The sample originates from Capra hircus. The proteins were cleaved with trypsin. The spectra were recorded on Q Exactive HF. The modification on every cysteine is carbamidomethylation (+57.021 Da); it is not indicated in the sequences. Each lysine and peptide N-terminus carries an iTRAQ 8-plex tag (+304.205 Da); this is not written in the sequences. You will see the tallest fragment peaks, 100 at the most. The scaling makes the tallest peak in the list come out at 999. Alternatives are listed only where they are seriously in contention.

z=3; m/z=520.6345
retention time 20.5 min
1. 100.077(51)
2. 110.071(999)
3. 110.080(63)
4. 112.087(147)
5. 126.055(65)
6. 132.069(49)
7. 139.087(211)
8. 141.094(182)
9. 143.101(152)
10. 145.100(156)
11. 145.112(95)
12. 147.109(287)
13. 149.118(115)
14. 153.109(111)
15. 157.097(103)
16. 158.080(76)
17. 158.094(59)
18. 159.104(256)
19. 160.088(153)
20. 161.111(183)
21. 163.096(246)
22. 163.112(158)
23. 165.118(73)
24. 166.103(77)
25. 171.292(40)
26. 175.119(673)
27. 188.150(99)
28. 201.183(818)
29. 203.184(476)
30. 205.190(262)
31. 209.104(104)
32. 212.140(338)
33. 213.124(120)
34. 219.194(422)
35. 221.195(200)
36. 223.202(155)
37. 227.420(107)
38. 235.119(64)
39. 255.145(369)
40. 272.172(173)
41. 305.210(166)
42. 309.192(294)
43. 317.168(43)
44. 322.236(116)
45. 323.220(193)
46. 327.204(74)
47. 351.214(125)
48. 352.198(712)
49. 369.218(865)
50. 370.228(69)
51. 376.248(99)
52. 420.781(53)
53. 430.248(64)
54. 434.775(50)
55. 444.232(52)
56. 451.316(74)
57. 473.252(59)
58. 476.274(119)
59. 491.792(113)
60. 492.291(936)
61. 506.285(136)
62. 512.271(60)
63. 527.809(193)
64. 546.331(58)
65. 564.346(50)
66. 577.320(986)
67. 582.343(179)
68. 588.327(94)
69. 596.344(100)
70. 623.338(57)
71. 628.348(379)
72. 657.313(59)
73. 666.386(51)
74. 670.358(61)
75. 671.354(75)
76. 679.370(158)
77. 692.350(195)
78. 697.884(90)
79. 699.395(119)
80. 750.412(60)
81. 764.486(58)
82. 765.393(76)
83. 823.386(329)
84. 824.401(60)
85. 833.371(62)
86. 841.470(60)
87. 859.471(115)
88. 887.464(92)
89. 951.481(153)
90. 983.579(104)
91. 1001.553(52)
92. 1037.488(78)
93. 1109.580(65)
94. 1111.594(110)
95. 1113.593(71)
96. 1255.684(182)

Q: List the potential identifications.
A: KMDAHPPR, confident, 99%

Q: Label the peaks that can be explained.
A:
- 110.07: H immonium
- 577.32: y5
- 492.29: b3++
- 369.22: y3
- 352.20: y3-NH3
- 175.12: y1
- 255.15: y2-NH3
- 823.39: y7
- 692.35: y6
- 527.81: b4++
- 272.17: y2
- 305.21: intact tag
- 112.09: R-NH3 immonium
- 506.29: y4
- 351.21: y3-H2O
- 983.58: b3
- 596.34: b5++
- 158.09: y1-NH3
- 434.78: b2++